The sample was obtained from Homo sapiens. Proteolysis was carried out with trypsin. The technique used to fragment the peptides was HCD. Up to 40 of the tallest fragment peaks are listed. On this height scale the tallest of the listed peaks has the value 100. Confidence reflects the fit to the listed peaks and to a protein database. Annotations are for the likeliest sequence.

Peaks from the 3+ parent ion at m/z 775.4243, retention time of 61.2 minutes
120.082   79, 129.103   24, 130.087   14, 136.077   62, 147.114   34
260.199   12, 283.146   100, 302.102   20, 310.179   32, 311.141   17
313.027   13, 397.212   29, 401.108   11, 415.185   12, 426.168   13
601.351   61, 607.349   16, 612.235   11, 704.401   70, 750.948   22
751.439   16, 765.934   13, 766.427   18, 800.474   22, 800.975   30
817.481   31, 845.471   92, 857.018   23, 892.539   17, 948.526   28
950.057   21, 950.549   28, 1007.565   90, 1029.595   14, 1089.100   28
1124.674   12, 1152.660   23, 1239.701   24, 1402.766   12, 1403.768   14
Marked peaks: 147.11 y1, 260.20 y2, 1029.60 y9, 750.95 y13 2+, 800.47 y14 2+, 857.02 y15 2+, 892.54 y16 2+, 950.06 y17 2+, 1007.57 y18 2+, 1089.10 y19 2+, 311.14 b2, 426.17 b3, 612.24 b5, 129.10 y1-H2O, 130.09 y1-NH3, 283.15 a2, 302.10 internal DDA, 415.19 internal DDAI, 120.08 Imm-F, 136.08 Imm-Y, 800.98 y14 2+ M+1
Proposed sequence: FYDDAIVSQKKADEVLEILK
How sure: 99%
Elemental formula: C106H170N24O34 | Monoisotopic mass: 2323.2311 Da | Mass error: +8.6 ppm | Explained intensity: 55% | Taxon: Homo sapiens | Observed mass: 2323.251 Da | Residues whose order the peaks leave open: S8-K11, A12-I18